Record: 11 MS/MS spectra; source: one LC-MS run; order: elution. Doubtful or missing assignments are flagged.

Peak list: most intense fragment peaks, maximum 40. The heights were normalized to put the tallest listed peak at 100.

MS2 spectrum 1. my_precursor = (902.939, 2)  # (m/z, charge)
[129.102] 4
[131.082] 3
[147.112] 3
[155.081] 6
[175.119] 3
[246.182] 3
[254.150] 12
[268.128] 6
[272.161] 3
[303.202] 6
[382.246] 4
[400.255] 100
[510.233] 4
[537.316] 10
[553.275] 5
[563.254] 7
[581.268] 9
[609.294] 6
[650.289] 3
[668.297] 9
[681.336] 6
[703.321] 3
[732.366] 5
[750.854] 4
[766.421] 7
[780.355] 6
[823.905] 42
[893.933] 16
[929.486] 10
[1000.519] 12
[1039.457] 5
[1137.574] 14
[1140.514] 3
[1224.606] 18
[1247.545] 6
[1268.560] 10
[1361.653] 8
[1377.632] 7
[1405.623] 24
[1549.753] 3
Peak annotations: y1 +K at 147.112, y2 +V at 246.182, y3 +G at 303.202, y4 +P at 400.255, y5 +H at 537.316, y7 +TQ at 766.421, y8 +Y at 929.486, y9 +A at 1000.519, y10 +H at 1137.574, y11 +S at 1224.606, y12 +H at 1361.653, y12++ at 681.336, y14 +ST at 1549.753, y15++ +P at 823.905, b6 at 581.268, b7 +S at 668.297, b10 +HAY at 1039.457, b11 +T at 1140.514, b12 +Q at 1268.560, b13 +H at 1405.623, b13++ at 703.321, b15++ +PG at 780.355, y1-H2O at 129.102, y4-H2O at 382.246, b6-H2O at 563.254, b7-H2O at 650.289, a2 at 131.082, a6 at 553.275, a13 at 1377.632, prec-H2O++ at 893.933, int. PG at 155.081, int. PGV at 254.150, int. PSTHS at 510.233
First choice: SAPSTHSHAYTQHPGVK
Reliability: 0.99

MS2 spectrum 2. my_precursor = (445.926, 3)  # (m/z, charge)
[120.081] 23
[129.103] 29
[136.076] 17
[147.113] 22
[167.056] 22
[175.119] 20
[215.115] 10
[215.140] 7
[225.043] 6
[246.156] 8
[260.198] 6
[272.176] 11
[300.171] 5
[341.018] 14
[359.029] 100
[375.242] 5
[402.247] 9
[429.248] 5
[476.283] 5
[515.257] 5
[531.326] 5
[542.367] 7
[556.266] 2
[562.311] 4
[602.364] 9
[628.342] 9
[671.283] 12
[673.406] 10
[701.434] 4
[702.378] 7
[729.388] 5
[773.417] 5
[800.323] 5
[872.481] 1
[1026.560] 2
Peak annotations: y1 +K at 147.113, y4 +NSK at 476.283, y6 +PE at 702.378, y7 +A at 773.417, y8 +V at 872.481, y10 +GP at 1026.560, y11++ +P at 562.311, y1-H2O at 129.103
First choice: VLPGPVAPENSKK
Reliability: 0.90

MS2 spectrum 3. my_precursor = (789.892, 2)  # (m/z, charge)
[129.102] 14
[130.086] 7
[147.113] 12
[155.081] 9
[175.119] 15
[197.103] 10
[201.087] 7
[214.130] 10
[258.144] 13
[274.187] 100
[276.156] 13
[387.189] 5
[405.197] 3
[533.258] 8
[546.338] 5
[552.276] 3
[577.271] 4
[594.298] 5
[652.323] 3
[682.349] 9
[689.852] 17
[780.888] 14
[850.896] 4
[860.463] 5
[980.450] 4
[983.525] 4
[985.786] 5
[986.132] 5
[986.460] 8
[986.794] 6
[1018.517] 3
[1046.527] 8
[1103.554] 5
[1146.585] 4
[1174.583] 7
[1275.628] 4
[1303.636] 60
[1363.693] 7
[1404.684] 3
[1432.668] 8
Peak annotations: y1 +K at 147.113, y2 +E at 276.156, y3 +E at 405.197, y5 +GA at 533.258, y13++ at 689.852, b2 +AE at 201.087, b5 +YGR at 577.271, b8 +LGL at 860.463, b10 +GE at 1046.527, b11 +G at 1103.554, b11++ at 552.276, b12 +A at 1174.583, b13 +E at 1303.636, b13++ at 652.323, b14 +E at 1432.668, y1-H2O at 129.102, y1-NH3 at 130.086, y2-H2O at 258.144, y3-H2O at 387.189, a12 at 1146.585, a13 at 1275.628, a14 at 1404.684, prec-H2O++ at 780.888, int. GR at 214.130
First choice: AEYGRLGLGEGAEEK
Reliability: 0.99

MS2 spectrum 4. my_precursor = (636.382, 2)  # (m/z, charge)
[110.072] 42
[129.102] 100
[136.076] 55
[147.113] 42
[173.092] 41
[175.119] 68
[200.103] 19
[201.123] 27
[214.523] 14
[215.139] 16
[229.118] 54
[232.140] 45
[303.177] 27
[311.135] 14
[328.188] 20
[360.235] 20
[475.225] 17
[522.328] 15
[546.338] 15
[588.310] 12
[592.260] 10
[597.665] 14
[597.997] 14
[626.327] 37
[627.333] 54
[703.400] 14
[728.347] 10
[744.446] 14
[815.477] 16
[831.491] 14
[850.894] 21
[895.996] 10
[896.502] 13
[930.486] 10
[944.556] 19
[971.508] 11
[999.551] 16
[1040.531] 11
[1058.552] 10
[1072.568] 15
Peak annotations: y1 +K at 147.113, y6 at 703.400, y7 +K at 831.491, y9++ +VL at 522.328, b2 +VE at 229.118, b3 +V at 328.188, y1-H2O at 129.102, a2 at 201.123
First choice: VEVLKEQVSIK
Reliability: 0.99

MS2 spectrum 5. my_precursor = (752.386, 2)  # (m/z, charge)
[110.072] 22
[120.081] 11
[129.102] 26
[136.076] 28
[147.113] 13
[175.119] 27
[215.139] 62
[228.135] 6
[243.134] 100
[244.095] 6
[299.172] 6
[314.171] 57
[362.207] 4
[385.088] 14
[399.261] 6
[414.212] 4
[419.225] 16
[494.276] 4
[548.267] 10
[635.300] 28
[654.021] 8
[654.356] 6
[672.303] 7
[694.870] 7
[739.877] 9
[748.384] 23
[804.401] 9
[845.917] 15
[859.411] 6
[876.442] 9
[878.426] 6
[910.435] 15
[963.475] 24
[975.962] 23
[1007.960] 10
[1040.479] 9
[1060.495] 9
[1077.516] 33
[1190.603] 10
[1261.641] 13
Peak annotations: y1 +K at 147.113, y3 +SQ at 362.207, y4 +G at 419.225, y5 +E at 548.267, y6 +S at 635.300, y7 +L at 748.384, y8 +Q at 876.442, y9 +S at 963.475, y10 +N at 1077.516, y11 +L at 1190.603, y12 +A at 1261.641, b2 +LE at 243.134, b3 +A at 314.171, y1-H2O at 129.102, y8-NH3 at 859.411, y10-NH3 at 1060.495, a2 at 215.139, int. LN at 228.135, int. ALN at 299.172
First choice: LEALNSQLSEGSQK
Reliability: 0.99

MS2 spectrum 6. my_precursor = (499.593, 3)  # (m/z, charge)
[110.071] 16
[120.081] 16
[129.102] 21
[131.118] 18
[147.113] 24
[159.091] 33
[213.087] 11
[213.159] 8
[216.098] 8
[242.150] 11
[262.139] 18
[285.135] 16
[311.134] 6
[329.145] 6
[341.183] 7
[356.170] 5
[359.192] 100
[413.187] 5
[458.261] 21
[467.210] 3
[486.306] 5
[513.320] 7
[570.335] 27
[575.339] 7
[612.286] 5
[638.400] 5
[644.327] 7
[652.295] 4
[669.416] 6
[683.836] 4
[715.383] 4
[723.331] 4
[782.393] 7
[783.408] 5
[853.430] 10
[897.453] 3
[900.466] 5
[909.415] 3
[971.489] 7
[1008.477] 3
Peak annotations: y1 +K at 147.113, y2 +D at 262.139, y3 +P at 359.192, y4 +V at 458.261, y6 +AW at 715.383, y9 +AGQ at 971.489, b2 +LQ at 242.150, b7 at 782.393, b8 +A at 853.430, y1-H2O at 129.102, y3-H2O at 341.183, y12-NH3++ at 683.836, int. PD at 213.087, int. FH at 285.135, int. FHA at 356.170, immonium H at 110.071, immonium F at 120.081, immonium W at 159.091
First choice: LQFHAGQAWVPDK
Reliability: 0.99

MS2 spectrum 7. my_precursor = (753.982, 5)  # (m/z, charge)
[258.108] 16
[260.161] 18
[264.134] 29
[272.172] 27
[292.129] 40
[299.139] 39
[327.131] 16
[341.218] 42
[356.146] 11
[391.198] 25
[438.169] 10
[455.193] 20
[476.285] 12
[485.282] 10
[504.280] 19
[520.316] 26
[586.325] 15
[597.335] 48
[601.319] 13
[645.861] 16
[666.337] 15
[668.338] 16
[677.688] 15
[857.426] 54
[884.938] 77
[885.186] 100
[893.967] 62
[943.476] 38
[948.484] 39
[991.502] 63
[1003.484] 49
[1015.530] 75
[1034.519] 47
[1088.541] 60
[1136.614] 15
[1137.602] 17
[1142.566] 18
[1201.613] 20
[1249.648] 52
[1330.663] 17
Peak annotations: y10 at 1201.613, y10++ at 601.319, y11 +E at 1330.663, y15++ at 893.967, y18++ +GSV at 1015.530, y20++ +EL at 1136.614, y22++ +PE at 1249.648, y29+++ at 1142.566, b3 +VLQ at 341.218, b4 +Y at 504.280, a4 at 476.285, int. PEE at 356.146, int. QYY at 455.193
First choice: VLQYYQESEKPEELGSVTVQKEYSSSFDRVIK
Reliability: 0.90

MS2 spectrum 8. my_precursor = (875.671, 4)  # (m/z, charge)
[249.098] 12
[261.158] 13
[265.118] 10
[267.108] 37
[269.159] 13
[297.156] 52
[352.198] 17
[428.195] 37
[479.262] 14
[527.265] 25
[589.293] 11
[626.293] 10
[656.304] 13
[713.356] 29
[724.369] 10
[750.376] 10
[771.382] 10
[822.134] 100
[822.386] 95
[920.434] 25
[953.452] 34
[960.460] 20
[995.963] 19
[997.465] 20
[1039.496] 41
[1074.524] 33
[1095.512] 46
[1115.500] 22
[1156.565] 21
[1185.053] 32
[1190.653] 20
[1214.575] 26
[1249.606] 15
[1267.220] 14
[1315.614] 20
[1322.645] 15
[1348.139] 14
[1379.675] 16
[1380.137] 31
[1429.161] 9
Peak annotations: y4 at 479.262, y5 +M[Oxidation] at 626.293, y9 at 1115.500, y13+++ at 527.265, y20++ at 1156.565, y20+++ at 771.382, y22++ +AD at 1249.606, y25++ +VEM at 1429.161, y30+++ at 1095.512, b4-H2O at 352.198, b8-H2O at 724.369
First choice: SKPGAAMVEMADGYAVDRAITHLNNNFM[Oxidation]FGQK
Reliability: 0.90

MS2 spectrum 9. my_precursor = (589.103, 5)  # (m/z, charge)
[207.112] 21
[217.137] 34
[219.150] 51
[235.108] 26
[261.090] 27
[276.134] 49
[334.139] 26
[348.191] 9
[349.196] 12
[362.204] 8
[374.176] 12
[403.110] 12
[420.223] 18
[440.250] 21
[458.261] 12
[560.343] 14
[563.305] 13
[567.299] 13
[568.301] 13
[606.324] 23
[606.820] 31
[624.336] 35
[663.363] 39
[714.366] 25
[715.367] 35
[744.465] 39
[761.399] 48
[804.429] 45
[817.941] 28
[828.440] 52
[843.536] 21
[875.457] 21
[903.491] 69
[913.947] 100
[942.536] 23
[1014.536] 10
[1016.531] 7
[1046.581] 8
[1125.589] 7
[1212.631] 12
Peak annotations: y4 at 362.204, y8 at 875.457, y10++ +HI at 563.305, y11 +S at 1212.631, y11++ at 606.820, y12++ +L at 663.363, y17++ at 913.947, b4 at 458.261, b9 at 1016.531, y14-H2O++ at 761.399, b4-H2O at 440.250, b6-H2O at 624.336, int. GDDD at 403.110
First choice: ETKVPSVQFVGDDDVLSHILDREGGTK
Reliability: 0.90

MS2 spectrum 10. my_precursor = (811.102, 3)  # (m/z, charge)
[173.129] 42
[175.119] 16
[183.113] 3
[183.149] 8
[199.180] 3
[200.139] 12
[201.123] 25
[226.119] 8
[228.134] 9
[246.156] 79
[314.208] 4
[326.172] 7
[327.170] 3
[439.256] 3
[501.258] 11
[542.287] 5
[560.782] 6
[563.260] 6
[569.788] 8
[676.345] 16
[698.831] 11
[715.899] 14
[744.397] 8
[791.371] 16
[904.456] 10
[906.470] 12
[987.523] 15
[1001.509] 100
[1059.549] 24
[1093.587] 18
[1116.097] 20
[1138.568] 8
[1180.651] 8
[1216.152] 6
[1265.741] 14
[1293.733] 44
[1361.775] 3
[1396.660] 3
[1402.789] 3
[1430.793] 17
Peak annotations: y1 +R at 175.119, y2 +A at 246.156, y5 +MAD at 563.260, y6 +I at 676.345, y7 +D at 791.371, y8 +L at 904.456, y9 +P at 1001.509, y9++ at 501.258, y10 +H at 1138.568, y10++ at 569.788, y18++ at 987.523, y20++ +GS at 1059.549, y21++ +I at 1116.097, y21+++ at 744.397, b2 +SI at 201.123, b3 +I at 314.208, b12 at 1180.651, b13 +L at 1293.733, b14 +H at 1430.793, b14++ at 715.899, y10-H2O++ at 560.782, b2-H2O at 183.113, a2 at 173.129, a13 at 1265.741, a14 at 1402.789, prec++ at 1216.152, int. PLD at 326.172, int. PLDI at 439.256
First choice: SIIGSPGRPFPALHPLDIMADAR
Reliability: 0.99

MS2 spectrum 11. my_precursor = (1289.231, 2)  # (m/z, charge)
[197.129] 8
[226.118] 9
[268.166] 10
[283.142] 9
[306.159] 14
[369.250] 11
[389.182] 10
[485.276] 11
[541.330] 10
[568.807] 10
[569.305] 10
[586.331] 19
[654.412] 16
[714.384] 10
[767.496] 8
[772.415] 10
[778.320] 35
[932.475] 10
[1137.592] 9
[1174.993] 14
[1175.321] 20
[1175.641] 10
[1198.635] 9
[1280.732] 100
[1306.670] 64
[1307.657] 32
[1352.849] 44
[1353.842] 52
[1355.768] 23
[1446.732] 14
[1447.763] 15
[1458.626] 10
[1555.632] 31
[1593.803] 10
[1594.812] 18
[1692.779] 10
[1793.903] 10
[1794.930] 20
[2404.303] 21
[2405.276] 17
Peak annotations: b4 at 369.250, b7 +LTA at 654.412, b8 +I at 767.496, b14 at 1352.849, y17-NH3 at 1593.803, y19-NH3 at 1793.903, prec-NH3++ at 1280.732, b14 isotope at 1353.842, y17-NH3 isotope at 1594.812
First choice: IALALTAISLGTARPPPSMSAAGLAAR
Reliability: 0.60
Alternatives: other, 0.40

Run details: In terms of species, the sample is from Mus musculus. Experimental condition: material: nuclear extract; extract: GFP-trap immunoprecipitate. Protease used: trypsin. Instrument: Q Exactive HF-X, HCD.